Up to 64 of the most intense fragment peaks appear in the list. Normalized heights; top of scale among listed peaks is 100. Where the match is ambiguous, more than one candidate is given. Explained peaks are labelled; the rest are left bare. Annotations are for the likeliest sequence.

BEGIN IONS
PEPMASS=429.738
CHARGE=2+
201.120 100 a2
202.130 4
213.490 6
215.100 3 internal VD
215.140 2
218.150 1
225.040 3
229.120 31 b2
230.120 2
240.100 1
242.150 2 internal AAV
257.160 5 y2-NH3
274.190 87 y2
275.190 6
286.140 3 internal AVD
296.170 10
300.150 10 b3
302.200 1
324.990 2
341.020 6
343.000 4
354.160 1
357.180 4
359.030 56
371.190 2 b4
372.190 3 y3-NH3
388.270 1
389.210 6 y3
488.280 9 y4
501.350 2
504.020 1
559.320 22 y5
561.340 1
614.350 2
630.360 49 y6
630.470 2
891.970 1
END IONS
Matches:
1) DLAAVDVR 0.98
PTMs: none
Molecular formula: C36H63N11O13
Monoisotopic mass: 857.4607 Da
Cleavages seen: 5 of 7
Precursor neutral mass: 857.461 Da
Peptide ends: one end was not made by the enzyme
Stretches of unproven order: D1-L2, V7-R8

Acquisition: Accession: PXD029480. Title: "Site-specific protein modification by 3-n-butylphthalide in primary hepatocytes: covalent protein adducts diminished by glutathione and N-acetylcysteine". Sample organism: Rattus norvegicus. Enzyme: trypsin. Spectra were acquired on Q Exactive HF-X.